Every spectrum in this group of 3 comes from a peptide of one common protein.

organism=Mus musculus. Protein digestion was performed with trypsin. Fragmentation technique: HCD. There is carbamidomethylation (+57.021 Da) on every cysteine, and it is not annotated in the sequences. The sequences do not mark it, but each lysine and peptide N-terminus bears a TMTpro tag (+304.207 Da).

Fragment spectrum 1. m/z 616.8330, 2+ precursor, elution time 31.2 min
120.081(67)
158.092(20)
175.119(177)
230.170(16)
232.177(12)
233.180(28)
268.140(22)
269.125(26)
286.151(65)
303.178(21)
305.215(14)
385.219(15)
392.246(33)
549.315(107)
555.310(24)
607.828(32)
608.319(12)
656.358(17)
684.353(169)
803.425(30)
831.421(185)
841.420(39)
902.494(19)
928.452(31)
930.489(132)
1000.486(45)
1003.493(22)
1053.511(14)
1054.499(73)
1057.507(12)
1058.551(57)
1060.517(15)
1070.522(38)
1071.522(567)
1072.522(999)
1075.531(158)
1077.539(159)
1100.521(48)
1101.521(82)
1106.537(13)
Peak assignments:
- y1 +R, 175.119
- y2 +Q, 303.178
- y4 +FV, 549.315
- y6 +YE, 841.420
- b1 +S, 392.246
- b2 +Y, 555.310
- b3 +E, 684.353
- b4 +F, 831.421
- b5 +V, 930.489
- b6 +Q, 1058.551
- y1-17, 158.092
- y2-17, 286.151
- y3-17, 385.219
- a3, 656.358
- a4, 803.425
- a5, 902.494
- precursor-18^2, 607.828
- precursor-17^2, 608.319
- Imm-F, 120.081
- tag ion, 305.215
Rank 1: SYEFVQR
Probability correct: 99%

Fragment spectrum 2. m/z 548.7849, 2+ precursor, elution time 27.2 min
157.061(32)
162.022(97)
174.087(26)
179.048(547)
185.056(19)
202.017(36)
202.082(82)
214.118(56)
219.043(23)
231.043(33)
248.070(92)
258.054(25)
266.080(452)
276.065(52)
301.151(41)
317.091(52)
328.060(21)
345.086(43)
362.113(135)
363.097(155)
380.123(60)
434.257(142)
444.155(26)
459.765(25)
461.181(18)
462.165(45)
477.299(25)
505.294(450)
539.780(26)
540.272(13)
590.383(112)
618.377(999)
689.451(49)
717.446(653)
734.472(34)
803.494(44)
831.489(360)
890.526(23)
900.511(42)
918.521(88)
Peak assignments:
- y1 +C, 179.048
- y2 +S, 266.080
- y3 +N, 380.123
- b1 +E, 434.257
- b2 +A, 505.294
- b3 +I, 618.377
- b4 +V, 717.446
- b5 +N, 831.489
- b6 +S, 918.521
- y2-18, 248.070
- y3-18, 362.113
- y3-17, 363.097
- y4-18, 461.181
- y4-17, 462.165
- b6-18, 900.511
- a2, 477.299
- a3, 590.383
- a4, 689.451
- a5, 803.494
- a6, 890.526
- precursor-18^2, 539.780
- precursor-17^2, 540.272
- NS-28 internal, 174.087
- NS internal, 202.082
- VN internal, 214.118
- VNS internal, 301.151
Rank 1: EAIVNSC
Probability correct: 99%

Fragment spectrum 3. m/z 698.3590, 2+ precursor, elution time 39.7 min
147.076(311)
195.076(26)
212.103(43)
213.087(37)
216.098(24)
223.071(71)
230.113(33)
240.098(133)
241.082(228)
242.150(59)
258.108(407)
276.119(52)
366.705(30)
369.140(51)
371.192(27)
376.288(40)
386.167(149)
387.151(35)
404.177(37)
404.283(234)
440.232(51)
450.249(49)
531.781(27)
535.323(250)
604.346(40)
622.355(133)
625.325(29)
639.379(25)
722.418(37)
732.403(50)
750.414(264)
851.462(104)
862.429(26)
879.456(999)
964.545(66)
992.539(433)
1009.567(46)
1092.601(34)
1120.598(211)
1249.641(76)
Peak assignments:
- y1 +Q, 147.076
- y2 +E, 276.119
- y3 +Q, 404.177
- b1 +V, 404.283
- b2 +M, 535.323
- b3 +S, 622.355
- b4 +Q, 750.414
- b5 +E, 879.456
- b6 +I, 992.539
- b7 +Q, 1120.598
- b8 +E, 1249.641
- y2-18, 258.108
- y3-18, 386.167
- y3-17, 387.151
- b3-18, 604.346
- b4-18, 732.403
- b5-17, 862.429
- a1, 376.288
- a4, 722.418
- a5, 851.462
- a6, 964.545
- a7, 1092.601
- SQ internal, 216.098
- IQ internal, 242.150
- QEI internal, 371.192
Rank 1: VMSQEIQEQ
Probability correct: 99%

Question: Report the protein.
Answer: Cytoplasmic dynein 1 heavy chain 1 (Dync1h1, Q9JHU4).